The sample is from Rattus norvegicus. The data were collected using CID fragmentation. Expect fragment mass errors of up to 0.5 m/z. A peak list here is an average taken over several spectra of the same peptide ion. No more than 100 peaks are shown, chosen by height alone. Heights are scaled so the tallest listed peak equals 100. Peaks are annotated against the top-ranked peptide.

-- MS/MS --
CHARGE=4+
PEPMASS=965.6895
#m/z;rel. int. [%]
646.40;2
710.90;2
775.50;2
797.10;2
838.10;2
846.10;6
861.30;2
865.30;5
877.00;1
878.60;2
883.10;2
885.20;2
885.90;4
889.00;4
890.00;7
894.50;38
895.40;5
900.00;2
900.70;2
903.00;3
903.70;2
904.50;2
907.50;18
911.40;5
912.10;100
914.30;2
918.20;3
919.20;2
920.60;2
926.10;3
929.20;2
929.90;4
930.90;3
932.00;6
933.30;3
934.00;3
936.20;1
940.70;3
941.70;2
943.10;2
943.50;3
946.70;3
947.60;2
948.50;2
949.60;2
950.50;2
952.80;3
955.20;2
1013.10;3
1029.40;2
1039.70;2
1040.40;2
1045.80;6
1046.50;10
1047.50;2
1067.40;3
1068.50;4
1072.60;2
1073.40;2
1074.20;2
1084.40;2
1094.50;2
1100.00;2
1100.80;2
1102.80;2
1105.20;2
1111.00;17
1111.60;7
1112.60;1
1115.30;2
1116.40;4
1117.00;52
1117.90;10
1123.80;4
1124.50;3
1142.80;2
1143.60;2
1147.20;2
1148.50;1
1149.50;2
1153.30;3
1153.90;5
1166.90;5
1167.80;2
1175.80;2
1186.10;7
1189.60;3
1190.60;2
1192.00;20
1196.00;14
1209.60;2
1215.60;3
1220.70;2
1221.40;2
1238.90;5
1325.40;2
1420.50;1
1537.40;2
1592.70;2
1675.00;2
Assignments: 1117.00 (y28^3+), 894.50 (b24-H2O^3+ or b24-NH3^3+), 1192.00 (y30^3+), 1111.00 (y18^2+), 1196.00 (b31^3+), 1046.50 (y17^2+), 1067.40 (b10), 949.60 (b17^2+), 1220.70 (b22^2+)
Possible identities:
1. TDAPQPDVKDEEGKEEEKNKGDEEEEEEKLEEK, 99%
Chemical formula: C158H251N41O71
Explained intensity: 30%
Cleavages seen: 8 of 32
Organism: Rattus norvegicus